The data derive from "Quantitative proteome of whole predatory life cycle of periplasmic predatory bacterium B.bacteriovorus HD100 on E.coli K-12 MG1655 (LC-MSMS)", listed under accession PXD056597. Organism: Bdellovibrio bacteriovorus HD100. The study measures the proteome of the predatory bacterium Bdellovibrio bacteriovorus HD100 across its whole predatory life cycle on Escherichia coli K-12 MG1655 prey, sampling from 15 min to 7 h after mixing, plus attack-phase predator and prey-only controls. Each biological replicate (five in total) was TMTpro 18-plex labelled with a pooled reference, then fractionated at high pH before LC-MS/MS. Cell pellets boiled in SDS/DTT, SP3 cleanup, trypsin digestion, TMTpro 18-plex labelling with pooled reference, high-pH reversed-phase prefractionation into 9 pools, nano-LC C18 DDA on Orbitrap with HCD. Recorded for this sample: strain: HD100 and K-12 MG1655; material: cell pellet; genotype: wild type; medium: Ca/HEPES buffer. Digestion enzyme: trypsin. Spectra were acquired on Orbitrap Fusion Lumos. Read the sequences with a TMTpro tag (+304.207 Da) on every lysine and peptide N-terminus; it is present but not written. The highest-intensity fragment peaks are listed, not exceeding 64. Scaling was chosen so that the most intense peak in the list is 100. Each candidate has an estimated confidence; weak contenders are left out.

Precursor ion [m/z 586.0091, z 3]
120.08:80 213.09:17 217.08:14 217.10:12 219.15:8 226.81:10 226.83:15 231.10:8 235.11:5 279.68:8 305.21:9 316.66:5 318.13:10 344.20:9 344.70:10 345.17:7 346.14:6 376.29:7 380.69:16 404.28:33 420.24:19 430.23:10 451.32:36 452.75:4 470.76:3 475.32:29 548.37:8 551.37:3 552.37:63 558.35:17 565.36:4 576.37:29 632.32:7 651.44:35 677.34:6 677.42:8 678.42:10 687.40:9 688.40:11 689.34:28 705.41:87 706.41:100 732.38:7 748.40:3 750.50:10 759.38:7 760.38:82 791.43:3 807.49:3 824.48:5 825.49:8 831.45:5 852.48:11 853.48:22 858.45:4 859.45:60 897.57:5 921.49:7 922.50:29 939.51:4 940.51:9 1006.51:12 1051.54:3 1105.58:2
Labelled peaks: b5 (760.38) | F immonium (120.08) | y2 (552.37) | b6 (859.45) | y1 (451.32) | y3 (651.44) | b4 (689.34) | b1 (420.24) | b7 (1006.51) | y4 (750.50) | intact tag (305.21) | a5 (732.38) | b3 (632.32) | y5 (897.57) | a6 (831.45) | b8 (1105.58)
Candidate peptides:
* DPDGAVFVVTK | confident
Formula: C68[13C]14H132N14[15N]4O23
Share of listed intensity explained: 41%
Bond coverage: 9 of 10
From protein: Fimbrial assembly protein (pilP, Q6MPI7)
Location: 175-185
Order taken from the database: P2-D3